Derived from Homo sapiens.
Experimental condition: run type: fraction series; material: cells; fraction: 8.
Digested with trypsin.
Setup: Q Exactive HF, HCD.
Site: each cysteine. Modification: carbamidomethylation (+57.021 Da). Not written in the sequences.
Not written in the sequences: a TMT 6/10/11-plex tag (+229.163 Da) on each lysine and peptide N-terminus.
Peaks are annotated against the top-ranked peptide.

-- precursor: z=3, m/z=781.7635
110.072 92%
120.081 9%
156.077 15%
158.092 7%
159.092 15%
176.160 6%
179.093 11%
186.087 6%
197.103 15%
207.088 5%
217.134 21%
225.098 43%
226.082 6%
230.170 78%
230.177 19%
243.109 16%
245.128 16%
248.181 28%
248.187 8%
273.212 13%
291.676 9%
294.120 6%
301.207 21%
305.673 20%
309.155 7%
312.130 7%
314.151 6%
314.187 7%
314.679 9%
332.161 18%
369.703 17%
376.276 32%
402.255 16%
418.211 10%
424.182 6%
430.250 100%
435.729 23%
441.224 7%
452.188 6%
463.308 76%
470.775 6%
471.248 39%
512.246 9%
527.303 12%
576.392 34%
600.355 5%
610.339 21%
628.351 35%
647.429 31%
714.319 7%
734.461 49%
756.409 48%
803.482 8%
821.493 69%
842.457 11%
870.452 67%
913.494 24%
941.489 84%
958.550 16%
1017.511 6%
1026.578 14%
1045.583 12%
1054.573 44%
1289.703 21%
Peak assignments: 110.072 = imm H, 120.081 = imm F, 158.092 = NA-CO internal, 186.087 = NA internal, 197.103 = SH-CO internal, 207.088 = SH-H2O internal, 217.134 = PF-CO internal, 225.098 = SH internal, 230.170 = whole tag, 243.109 = QN internal, 245.128 = PF internal, 273.212 = a1, 294.120 = SHS-H2O internal, 301.207 = b1, 312.130 = SHS internal, 314.151 = PFS-H2O internal, 332.161 = PFS internal, 376.276 = y1, 402.255 = a2, 430.250 = b2, 463.308 = y2, 470.775 = y7-H2O 2+, 512.246 = PTQNA internal, 527.303 = b3, 576.392 = y3, 600.355 = a4, 610.339 = b4-H2O, 628.351 = b4, 647.429 = y4, 734.461 = y5, 756.409 = b5, 803.482 = y6-H2O, 821.493 = y6, 842.457 = a6, 870.452 = b6, 913.494 = a7, 941.489 = b7, 958.550 = y7, 1026.578 = a8, 1045.583 = y8, 1054.573 = b8, 1289.703 = y10
Rank 1: AEPTQNALPFSHSSAISK
Estimated probability: 0.99
Competing matches: none found
Monoisotopic mass: 2342.2636 Da
Bonds covered: 16 of 17
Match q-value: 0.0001
Measured neutral mass: 2342.269 Da